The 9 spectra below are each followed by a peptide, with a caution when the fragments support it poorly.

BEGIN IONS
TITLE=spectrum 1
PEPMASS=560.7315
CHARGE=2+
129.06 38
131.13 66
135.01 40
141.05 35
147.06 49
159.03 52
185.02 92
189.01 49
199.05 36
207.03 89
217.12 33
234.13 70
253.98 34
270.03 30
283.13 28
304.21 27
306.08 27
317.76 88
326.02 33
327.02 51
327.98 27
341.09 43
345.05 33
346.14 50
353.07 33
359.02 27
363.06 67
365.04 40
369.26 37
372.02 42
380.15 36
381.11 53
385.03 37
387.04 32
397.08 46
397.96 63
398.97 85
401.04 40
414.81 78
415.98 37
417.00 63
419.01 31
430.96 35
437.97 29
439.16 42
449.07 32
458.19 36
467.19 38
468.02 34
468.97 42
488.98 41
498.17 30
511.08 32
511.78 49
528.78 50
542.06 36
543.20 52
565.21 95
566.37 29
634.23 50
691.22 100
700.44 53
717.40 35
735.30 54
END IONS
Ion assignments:
* 147.06 = y1
* 234.13 = y2
* 381.11 = y3
* 565.21 = y5
* 283.13 = y5 2+
* 159.03 = b2
* 129.06 = y1-H2O
* 634.23 = y6-H3PO4
* 735.30 = y7-H3PO4
* 141.05 = b2-H2O
* 270.03 = b3-H2O
* 458.19 = b5-H3PO4
* 131.13 = a2
* 511.78 = precursor-H3PO4 2+
* 566.37 = y5 M+1
Best hit: ASETS[Phospho]PSFSK
Probability correct: 90%
Not ruled out: ASET[Phospho]SPSFSK, 5%

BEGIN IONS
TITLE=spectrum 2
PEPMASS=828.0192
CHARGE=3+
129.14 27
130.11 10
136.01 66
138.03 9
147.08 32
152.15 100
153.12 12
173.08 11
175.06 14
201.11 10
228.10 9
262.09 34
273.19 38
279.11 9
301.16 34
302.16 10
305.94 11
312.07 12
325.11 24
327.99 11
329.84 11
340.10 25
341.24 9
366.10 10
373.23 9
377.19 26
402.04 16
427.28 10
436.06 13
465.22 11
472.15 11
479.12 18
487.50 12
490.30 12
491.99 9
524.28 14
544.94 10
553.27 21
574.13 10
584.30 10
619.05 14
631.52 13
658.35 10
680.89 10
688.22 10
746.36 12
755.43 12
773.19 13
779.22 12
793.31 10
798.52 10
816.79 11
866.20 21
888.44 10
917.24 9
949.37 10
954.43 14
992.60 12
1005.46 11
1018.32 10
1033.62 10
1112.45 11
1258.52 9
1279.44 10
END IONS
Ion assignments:
* 147.08 = y1
* 262.09 = y2
* 377.19 = y3
* 490.30 = y4
* 954.43 = y8
* 1279.44 = y11
* 465.22 = y12 3+
* 301.16 = b2
* 888.44 = b7
* 129.14 = y1-H2O
* 553.27 = b10-H3PO4 2+
* 816.79 = b15-H3PO4 2+
* 273.19 = a2
* 136.01 = Y immonium
Best hit: HYTVGS[Phospho]YDSLTSHSDYVIDDK
Probability correct: 25%
Not ruled out: HYTVGSYDSLTS[Phospho]HSDYVIDDK, 25%; HYTVGSYDS[Phospho]LTSHSDYVIDDK, 25%; HYT[Phospho]VGSYDSLTSHSDYVIDDK, 10%

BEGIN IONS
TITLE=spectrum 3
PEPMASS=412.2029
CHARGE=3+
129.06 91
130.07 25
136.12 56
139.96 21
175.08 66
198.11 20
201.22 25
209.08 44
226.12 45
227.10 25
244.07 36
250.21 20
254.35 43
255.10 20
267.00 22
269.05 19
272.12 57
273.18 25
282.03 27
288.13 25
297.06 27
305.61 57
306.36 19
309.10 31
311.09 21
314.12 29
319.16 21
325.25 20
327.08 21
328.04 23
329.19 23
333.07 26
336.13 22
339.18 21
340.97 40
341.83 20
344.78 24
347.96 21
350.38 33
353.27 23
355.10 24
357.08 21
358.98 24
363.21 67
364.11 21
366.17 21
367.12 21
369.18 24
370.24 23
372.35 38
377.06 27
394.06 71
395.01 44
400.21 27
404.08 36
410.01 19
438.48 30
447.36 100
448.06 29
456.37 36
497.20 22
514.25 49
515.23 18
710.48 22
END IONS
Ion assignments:
* 175.08 = y1
* 272.12 = y2
* 358.98 = y3
* 340.97 = y6 2+
* 369.18 = y7 2+
* 226.12 = b2
* 438.48 = b9 2+
* 456.37 = y10-H3PO4 2+
* 198.11 = a2
Best hit: KPKGSGS[Phospho]PGSPR
Probability correct: 45%
Not ruled out: KPKGSGSPGS[Phospho]PR, 40%; KPKGS[Phospho]GSPGSPR, 15%

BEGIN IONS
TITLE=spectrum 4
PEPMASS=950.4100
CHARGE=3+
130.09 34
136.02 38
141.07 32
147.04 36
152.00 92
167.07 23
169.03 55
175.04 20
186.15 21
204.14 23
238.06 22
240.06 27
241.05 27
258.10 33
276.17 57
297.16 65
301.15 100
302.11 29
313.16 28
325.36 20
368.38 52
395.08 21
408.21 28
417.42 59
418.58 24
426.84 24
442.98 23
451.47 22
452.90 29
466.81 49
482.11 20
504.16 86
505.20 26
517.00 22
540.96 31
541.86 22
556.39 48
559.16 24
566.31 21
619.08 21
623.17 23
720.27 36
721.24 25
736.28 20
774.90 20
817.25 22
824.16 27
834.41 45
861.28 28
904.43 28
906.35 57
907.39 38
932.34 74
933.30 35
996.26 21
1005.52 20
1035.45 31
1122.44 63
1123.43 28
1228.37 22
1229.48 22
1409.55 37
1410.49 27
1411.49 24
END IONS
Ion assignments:
* 175.04 = y1
* 276.17 = y2
* 504.16 = y4
* 720.27 = y6
* 906.35 = y7
* 1035.45 = y8
* 1122.44 = y9
* 1409.55 = y12
* 313.16 = b2
* 861.28 = b6
* 932.34 = b7
* 466.81 = b7 2+
* 1228.37 = b10
* 258.10 = y2-H2O
* 834.41 = b7-H3PO4
* 505.20 = y4 M+1
* 907.39 = y7 M+1
* 933.30 = b7 M+1
* 1123.43 = y9 M+1
* 1410.49 = y12 M+1
Best hit: RRS[Phospho]S[Phospho]TLAPAQPDGTESEWTDVETR
Probability correct: 45%
Not ruled out: RRSS[Phospho]T[Phospho]LAPAQPDGTESEWTDVETR, 30%; RRS[Phospho]ST[Phospho]LAPAQPDGTESEWTDVETR, 25%

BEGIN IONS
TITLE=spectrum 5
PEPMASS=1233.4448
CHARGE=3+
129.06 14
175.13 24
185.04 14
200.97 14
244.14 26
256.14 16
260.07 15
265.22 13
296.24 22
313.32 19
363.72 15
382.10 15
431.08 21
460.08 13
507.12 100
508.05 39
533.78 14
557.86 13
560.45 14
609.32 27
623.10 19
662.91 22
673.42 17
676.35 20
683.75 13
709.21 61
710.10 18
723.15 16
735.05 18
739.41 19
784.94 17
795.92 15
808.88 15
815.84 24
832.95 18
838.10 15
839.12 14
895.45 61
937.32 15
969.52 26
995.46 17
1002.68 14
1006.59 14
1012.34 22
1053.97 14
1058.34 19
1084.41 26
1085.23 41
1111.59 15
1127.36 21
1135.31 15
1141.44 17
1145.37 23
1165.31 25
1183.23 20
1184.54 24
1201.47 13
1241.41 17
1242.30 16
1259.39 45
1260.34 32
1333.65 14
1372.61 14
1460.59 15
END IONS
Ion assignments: nothing assigned
Best hit: unassigned

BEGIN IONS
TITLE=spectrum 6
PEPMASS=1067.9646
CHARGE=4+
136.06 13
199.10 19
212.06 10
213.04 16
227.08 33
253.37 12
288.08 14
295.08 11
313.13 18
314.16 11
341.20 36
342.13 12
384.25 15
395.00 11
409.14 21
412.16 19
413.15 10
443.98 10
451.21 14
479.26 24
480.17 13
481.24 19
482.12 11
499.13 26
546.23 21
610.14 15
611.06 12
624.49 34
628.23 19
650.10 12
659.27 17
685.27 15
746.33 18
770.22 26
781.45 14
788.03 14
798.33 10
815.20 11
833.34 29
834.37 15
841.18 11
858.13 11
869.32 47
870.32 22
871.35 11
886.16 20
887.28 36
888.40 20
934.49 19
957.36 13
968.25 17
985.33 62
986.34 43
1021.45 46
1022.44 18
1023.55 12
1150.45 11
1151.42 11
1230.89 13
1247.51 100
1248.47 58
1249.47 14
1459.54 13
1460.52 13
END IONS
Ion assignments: nothing assigned
Best hit: unknown

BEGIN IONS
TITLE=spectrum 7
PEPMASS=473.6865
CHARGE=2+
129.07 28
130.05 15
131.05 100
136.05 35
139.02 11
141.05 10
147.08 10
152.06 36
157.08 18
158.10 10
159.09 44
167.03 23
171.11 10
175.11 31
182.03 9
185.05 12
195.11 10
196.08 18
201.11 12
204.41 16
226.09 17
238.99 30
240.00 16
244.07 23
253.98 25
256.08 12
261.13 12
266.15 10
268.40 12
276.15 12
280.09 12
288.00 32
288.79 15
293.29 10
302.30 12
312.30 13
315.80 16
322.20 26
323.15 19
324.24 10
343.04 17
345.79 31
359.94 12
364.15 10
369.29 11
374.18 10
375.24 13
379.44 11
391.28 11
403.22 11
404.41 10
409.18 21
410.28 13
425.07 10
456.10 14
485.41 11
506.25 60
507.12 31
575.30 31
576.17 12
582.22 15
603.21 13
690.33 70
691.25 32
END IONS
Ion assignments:
* 175.11 = y1
* 322.20 = y2
* 409.18 = y3
* 506.25 = y4
* 159.09 = b2
* 157.08 = y1-H2O
* 575.30 = y5-H3PO4
* 690.33 = y6-H3PO4
* 345.79 = y6-H3PO4 2+
* 141.05 = b2-H2O
* 256.08 = b3-H2O
* 343.04 = b4-H3PO4
* 131.05 = a2
* 576.17 = y5-H3PO4 M+1
* 691.25 = y6-H3PO4 M+1
Best hit: SADS[Phospho]PSFR
Probability correct: 98%

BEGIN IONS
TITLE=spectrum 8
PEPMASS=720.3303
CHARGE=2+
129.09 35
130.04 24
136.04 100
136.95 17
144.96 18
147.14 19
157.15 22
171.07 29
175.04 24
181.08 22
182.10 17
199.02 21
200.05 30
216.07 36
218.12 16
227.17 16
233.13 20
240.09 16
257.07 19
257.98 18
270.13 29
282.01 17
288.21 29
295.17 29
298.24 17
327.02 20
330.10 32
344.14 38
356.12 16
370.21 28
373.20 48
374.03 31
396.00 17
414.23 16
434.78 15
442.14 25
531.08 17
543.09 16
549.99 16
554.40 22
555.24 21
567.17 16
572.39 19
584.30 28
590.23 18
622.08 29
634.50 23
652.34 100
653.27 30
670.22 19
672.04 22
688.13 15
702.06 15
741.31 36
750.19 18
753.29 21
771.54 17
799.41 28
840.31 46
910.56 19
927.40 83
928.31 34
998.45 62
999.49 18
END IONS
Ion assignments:
* 175.04 = y1
* 373.20 = y3
* 653.27 = y5
* 750.19 = y6
* 144.96 = b2
* 216.07 = b3
* 344.14 = b4
* 157.15 = y1-H2O
* 442.14 = y4-H3PO4
* 652.34 = y6-H3PO4
* 840.31 = y8-H3PO4
* 927.40 = y9-H3PO4
* 998.45 = y10-H3PO4
* 327.02 = b4-NH3
* 928.31 = y9-H3PO4 M+1
* 999.49 = y10-H3PO4 M+1
Best hit: SGAQASSTPLS[Phospho]PTR
Probability correct: 90%

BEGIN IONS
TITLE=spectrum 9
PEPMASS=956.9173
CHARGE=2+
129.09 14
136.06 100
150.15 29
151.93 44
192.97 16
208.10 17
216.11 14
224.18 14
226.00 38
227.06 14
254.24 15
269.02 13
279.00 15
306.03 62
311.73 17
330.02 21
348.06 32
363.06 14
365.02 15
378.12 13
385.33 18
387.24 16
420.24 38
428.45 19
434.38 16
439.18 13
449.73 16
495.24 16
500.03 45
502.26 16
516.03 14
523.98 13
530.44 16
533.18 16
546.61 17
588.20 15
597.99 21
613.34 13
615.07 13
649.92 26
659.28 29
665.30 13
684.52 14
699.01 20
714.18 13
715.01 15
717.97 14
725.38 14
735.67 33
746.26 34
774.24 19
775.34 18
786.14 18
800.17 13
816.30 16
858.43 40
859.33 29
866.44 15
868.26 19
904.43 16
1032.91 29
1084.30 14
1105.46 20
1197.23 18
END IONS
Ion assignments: nothing assigned
Best hit: unknown

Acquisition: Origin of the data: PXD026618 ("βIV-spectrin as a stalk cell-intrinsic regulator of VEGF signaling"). The sample was obtained from Mus musculus. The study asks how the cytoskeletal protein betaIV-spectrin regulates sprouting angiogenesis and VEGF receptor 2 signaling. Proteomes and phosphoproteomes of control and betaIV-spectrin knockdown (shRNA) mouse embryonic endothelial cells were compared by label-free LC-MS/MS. Cell lysates in-gel digested with trypsin or in-solution digested with sequential TiO2/Fe-NTA phosphopeptide enrichment (n=3 per group); nanoLC-ESI-MS/MS positive mode on Orbitrap Fusion Lumos; Mascot/Scaffold search, Progenesis label-free quantification. Acquisition instrument: Orbitrap Fusion Lumos. Low-resolution MS/MS; allow 0.5 m/z on fragment masses.